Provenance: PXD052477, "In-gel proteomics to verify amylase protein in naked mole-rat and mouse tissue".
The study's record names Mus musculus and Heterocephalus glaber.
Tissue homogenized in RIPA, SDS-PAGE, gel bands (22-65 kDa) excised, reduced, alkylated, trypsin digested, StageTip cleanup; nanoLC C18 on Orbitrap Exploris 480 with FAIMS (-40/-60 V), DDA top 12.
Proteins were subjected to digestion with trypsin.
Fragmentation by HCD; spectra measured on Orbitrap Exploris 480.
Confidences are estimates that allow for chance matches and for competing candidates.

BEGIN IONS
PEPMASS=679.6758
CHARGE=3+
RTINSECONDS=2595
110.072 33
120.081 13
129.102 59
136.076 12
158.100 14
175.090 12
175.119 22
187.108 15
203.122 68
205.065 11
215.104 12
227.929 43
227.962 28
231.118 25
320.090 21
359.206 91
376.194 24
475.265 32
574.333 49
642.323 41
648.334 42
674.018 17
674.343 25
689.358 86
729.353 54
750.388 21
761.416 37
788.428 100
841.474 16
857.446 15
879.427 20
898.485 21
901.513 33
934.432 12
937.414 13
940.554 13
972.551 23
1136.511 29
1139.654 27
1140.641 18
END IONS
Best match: AMKGFGTDEQAIVDVVSNR, 0.99
PTMs: none
Formula: C86H141N25O30S
Theoretical neutral mass: 2035.9997 Da
Error: +2.9 ppm
Backbone bonds with an ion: 9 of 18
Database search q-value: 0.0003
Protein match: Annexin A7 (Anxa7, Q07076)
Location: 172-190
Protein's organism: Mus musculus
Measured neutral mass: 2036.006 Da
Stretches of unproven order: A1-E9, S17-N18
Peak labels: immonium F 120.081, a2+ 175.090, y1+ 175.119, y3+ 376.194, y4+ 475.265, y5+ 574.333, y6+ 689.358, y7+ 788.428, y8+ 901.513, b9+ 937.414, y9+ 972.551, b11+ 1136.511
Probably co-isolated: ETRLVLEVAQHLGESTVR (3+, m/z 679.71): y6+ 648.334, y7+ 761.416, b8+ 940.554, b10+ 1139.654